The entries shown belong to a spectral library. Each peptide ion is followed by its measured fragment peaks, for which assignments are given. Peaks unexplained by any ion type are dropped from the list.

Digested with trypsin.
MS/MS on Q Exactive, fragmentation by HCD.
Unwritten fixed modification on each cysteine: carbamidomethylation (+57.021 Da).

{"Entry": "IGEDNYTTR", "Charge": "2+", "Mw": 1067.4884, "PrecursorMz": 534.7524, "peakList": [[112.0871, 0.029, "imm R-NH3"], [136.0754, 0.126, "imm Y"], [143.1177, 0.112, "a2"], [158.0925, 0.034, "y1-NH3"], [159.0760, 0.051, "internal GE-CO"], [171.1127, 0.182, "b2"], [175.1186, 0.190, "y1"], [187.0705, 0.073, "internal GE"], [230.0751, 0.026, "internal DN"], [276.1666, 0.117, "y2"], [377.2131, 0.212, "y3"], [415.1802, 0.033, "b4"], [540.2806, 0.112, "y4"], [654.3198, 0.335, "y5"], [769.3438, 0.235, "y6"], [898.3893, 0.181, "y7"], [937.4017, 0.060, "y8-H2O"], [938.3845, 0.050, "y8-NH3"], [955.4094, 1.000, "y8"]]}
Probability: 0.99

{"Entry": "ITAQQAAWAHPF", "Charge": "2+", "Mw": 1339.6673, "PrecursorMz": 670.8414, "peakList": [[110.0714, 0.603, "imm H"], [120.0805, 0.150, "imm F"], [145.0967, 0.211, "internal TA-CO"], [159.0913, 0.416, "imm W"], [173.0922, 0.216, "internal TA"], [187.1437, 0.555, "a2"], [197.1280, 0.648, "b2-H2O"], [200.1026, 0.426, "internal AQ"], [209.1031, 0.249, "internal AH"], [215.1382, 0.555, "b2"], [235.1187, 0.169, "internal HP"], [257.1238, 0.151, "internal QQ"], [263.1381, 1.000, "y2"], [268.1640, 0.305, "b3-H2O"], [301.1500, 0.148, "internal TAQ"], [328.1601, 0.111, "internal AQQ"], [329.1618, 0.119, "internal AAW"], [382.1841, 0.292, "y3-H2O"], [395.1818, 0.306, "internal WAH"], [400.1976, 0.405, "y3"], [414.2324, 0.088, "b4"], [466.2200, 0.281, "internal AWAH"], [471.2336, 0.203, "y4"], [657.3148, 0.299, "y5"], [799.3892, 0.339, "y7"], [910.4177, 0.173, "y8-NH3"], [927.4438, 0.180, "y8"], [1038.4700, 0.137, "y9-NH3"], [1126.5258, 0.141, "y10"]]}
Probability: 0.99